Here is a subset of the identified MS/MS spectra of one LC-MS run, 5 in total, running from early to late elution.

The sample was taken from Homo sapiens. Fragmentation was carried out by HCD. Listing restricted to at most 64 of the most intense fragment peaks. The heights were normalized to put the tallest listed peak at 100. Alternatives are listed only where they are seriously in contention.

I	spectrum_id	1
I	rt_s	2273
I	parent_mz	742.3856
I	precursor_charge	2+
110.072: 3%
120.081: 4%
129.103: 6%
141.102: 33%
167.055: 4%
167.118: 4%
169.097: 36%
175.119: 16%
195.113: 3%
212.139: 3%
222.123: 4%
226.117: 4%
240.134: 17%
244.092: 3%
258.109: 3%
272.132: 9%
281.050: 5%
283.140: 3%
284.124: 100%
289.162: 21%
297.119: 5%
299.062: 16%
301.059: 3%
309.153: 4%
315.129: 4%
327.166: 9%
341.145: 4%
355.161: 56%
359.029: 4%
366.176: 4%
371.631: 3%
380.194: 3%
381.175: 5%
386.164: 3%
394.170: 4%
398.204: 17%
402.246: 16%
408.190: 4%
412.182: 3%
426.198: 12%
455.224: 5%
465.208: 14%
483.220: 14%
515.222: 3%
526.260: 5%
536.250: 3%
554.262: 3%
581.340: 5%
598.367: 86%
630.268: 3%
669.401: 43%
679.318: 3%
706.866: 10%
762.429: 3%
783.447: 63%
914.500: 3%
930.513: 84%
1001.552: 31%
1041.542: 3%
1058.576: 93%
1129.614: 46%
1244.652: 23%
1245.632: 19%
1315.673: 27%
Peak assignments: {"y1+ +R": 175.119, "y2+ +N": 289.162, "y3+ +I": 402.246, "y5+ +PV": 598.367, "y6+ +A": 669.401, "y7+ +N": 783.447, "y8+ +F": 930.513, "y9+ +A": 1001.552, "y10+ +G": 1058.576, "y11+ +A": 1129.614, "y13+ +AD": 1315.673, "y14++ +P": 706.866, "b2+ +AP": 169.097, "b3+ +A": 240.134, "b4+ +D": 355.161, "b5+ +A": 426.198, "b6+ +G": 483.220, "b7+ +A": 554.262, "y2-NH3+": 272.132, "y5-NH3+": 581.340, "y10-NH3+": 1041.542, "b3-H2O+": 222.123, "b5-H2O+": 408.190, "b6-H2O+": 465.208, "b7-H2O+": 536.250, "a2+": 141.102, "a3+": 212.139, "a4+": 327.166, "a5+": 398.204, "a6+": 455.224, "a7+": 526.260, "int. DAG": 244.092, "int. ADA": 258.109, "int. NAP": 283.140, "int. PAD": 284.124, "int. ADAG": 315.129, "int. PADAG": 412.182, "imm(F)": 120.081}
Matches:
1. APADAGAFNAPVINR: very high
Formula: C65H102N20O20
Bond coverage: 13 of 14

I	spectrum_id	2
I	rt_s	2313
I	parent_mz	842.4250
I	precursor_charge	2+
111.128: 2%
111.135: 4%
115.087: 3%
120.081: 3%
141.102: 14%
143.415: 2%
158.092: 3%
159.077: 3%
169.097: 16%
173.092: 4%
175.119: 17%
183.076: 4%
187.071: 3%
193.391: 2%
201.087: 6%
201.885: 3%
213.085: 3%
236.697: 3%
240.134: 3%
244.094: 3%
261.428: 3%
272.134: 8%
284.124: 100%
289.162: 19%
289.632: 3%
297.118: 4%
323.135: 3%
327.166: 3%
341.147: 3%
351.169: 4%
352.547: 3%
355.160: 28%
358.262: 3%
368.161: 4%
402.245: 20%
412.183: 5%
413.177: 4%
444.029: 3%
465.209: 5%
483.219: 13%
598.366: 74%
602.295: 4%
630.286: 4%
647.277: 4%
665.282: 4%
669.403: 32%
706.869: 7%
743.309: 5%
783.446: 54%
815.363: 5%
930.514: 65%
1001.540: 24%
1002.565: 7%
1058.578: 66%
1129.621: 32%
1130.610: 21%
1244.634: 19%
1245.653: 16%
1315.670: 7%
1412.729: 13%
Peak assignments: {"y1+ +R": 175.119, "y2+ +N": 289.162, "y3+ +I": 402.245, "y5+ +PV": 598.366, "y6+ +A": 669.403, "y7+ +N": 783.446, "y8+ +F": 930.514, "y9+ +A": 1001.540, "y10+ +G": 1058.578, "y11+ +A": 1129.621, "y12+ +D": 1244.634, "y13+ +A": 1315.670, "y14+ +P": 1412.729, "y14++": 706.869, "b2+ +EA": 201.087, "y1-NH3+": 158.092, "y2-NH3+": 272.134, "b2-H2O+": 183.076, "b4-H2O+": 351.169, "b8-H2O+": 665.282, "a2+": 173.092, "int. AP-CO": 141.102, "int. AD-CO": 159.077, "int. AP": 169.097, "int. AD": 187.071, "int. AAP": 240.134, "int. DAG": 244.094, "int. PAD": 284.124, "int. APAD": 355.160, "int. PADAG": 412.183, "int. PADAGA": 483.219, "imm(F)": 120.081}
Matches:
1. EAAPADAGAFNAPVINR: very high
Formula: C73H114N22O24
Bond coverage: 14 of 16

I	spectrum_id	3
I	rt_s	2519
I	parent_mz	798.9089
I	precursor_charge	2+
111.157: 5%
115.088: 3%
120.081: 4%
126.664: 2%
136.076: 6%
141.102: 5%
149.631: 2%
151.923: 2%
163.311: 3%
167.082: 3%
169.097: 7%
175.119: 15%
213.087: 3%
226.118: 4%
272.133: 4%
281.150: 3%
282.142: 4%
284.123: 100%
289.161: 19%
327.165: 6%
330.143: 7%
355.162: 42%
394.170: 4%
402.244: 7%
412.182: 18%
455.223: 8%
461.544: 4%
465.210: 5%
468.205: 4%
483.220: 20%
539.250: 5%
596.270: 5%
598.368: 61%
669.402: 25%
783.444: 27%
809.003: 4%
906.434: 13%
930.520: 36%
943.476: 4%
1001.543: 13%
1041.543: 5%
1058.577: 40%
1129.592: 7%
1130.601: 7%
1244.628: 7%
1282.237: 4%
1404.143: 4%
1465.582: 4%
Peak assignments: {"y1+ +R": 175.119, "y2+ +N": 289.161, "y3+ +I": 402.244, "y5+ +PV": 598.368, "y6+ +A": 669.402, "y7+ +N": 783.444, "y8+ +F": 930.520, "y9+ +A": 1001.543, "y10+ +G": 1058.577, "y11+ +A": 1129.592, "y12+ +D": 1244.628, "b3+ +[Acetyl]-AAP": 282.142, "b5+ +AD": 468.205, "b6+ +A": 539.250, "b7+ +G": 596.270, "y2-NH3+": 272.133, "y10-NH3+": 1041.543, "b2-H2O+": 167.082, "int. AP-CO": 141.102, "int. AP": 169.097, "int. PAD": 284.123, "int. APAD": 355.162, "int. PADAG": 412.182, "int. PADAGA": 483.220, "imm(F)": 120.081, "y11+ M+1": 1130.601}
Matches:
1. [Acetyl]-AAPADAGAFNAPVINR: very high
Formula: C70H109N21O22
Bond coverage: 12 of 15

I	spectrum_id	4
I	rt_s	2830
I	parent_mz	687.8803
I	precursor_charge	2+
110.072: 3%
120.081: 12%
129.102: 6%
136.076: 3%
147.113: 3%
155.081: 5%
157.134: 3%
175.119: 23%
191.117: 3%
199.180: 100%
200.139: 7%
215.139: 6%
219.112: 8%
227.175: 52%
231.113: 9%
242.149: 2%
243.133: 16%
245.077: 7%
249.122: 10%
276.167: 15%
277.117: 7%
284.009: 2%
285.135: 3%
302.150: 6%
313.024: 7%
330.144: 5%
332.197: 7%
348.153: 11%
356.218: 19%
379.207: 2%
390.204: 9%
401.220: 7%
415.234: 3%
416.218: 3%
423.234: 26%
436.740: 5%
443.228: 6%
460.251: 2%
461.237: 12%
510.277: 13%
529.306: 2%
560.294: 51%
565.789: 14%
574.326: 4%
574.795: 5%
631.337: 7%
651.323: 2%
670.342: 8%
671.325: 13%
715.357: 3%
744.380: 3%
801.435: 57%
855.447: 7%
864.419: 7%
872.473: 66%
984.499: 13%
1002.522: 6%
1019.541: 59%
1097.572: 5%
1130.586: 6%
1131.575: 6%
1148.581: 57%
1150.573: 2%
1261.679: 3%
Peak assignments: {"y1+ +R": 175.119, "y2+ +T": 276.167, "y3+ +F": 423.234, "y4+ +H": 560.294, "y6+ +LQ": 801.435, "y6++": 401.220, "y7+ +A": 872.473, "y7++": 436.740, "y8+ +F": 1019.541, "y8++": 510.277, "y9+ +E": 1148.581, "y9++": 574.795, "y10+ +L": 1261.679, "y10++": 631.337, "b2+ +LL": 227.175, "b3+ +E": 356.218, "b5+ +FA": 574.326, "y5-H2O+": 670.342, "y5-NH3+": 671.325, "y7-NH3+": 855.447, "y8-NH3+": 1002.522, "y9-H2O++": 565.789, "a2+": 199.180, "int. FA-CO": 191.117, "int. LE-CO": 215.139, "int. FA": 219.112, "int. FT-H2O": 231.113, "int. LQ": 242.149, "int. LE": 243.133, "int. FT": 249.122, "int. EF": 277.117, "int. HF": 285.135, "int. EFA-H2O": 330.144, "int. FAL": 332.197, "int. EFA": 348.153, "int. LQH": 379.207, "int. LEF": 390.204, "int. LEFA": 461.237, "imm(H)": 110.072, "imm(F)": 120.081}
Matches:
1. LLEFALQHFTR: very high
Formula: C65H99N17O16
Bond coverage: 9 of 10

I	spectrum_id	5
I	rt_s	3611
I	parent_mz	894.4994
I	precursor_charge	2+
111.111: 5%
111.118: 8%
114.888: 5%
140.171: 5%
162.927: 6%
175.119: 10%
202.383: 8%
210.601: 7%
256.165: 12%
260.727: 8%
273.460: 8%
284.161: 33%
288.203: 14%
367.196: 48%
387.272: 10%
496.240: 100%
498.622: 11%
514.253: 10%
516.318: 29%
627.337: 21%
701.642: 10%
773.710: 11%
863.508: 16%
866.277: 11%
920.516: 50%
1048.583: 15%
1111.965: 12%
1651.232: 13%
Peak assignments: {"y1+ +R": 175.119, "y2+ +L": 288.203, "y3+ +V": 387.272, "y4+ +E": 516.318, "y7+ +FTV": 863.508, "y8+ +G": 920.516, "y9+ +Q": 1048.583, "b3+ +[Acetyl]-AGL": 284.161, "b5+ +TE": 514.253, "b6+ +L": 627.337, "b4-H2O+": 367.196, "b5-H2O+": 496.240, "a3+": 256.165}
Matches:
1. [Acetyl]-AGLTELLQGFTVEVLR: very high
Formula: C81H134N20O25
Bond coverage: 10 of 15